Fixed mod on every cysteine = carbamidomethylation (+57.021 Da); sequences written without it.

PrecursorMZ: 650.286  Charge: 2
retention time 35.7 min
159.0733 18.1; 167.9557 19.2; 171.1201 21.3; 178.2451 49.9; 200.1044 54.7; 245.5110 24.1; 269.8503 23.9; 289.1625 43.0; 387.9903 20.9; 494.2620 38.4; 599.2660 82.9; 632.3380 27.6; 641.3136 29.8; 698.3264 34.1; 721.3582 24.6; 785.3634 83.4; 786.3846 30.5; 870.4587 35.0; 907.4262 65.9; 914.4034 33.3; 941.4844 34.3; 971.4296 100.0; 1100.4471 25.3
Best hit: AGAEGESVYM[Oxidation]NR (99%)
PTMs: oxidation on M10
Chemical formula: C52H82N16O21S
Explained intensity: 57%
Bond coverage: 7 of 11
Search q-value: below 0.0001
Protein match: WD_REPEATS_REGION domain-containing protein (dyci-1, O45087)
Fragment assignments:
- 200.10: b3
- 289.16: y2
- 599.27: y4
- 698.33: y5
- 785.36: y6
- 907.43: y8-CH4SO
- 914.40: y7
- 971.43: y8
- 1100.45: y9

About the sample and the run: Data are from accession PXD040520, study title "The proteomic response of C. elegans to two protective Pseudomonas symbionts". The sample was obtained from Caenorhabditis elegans. Conditions of this sample: material: whole body; genotype: wild type; treatment: Escherichia coli OP50 (control); time: 12 h post L4 (young adult); medium: peptone-free medium plates. Digest: trypsin. Instrument and fragmentation method: Orbitrap Fusion Lumos, HCD.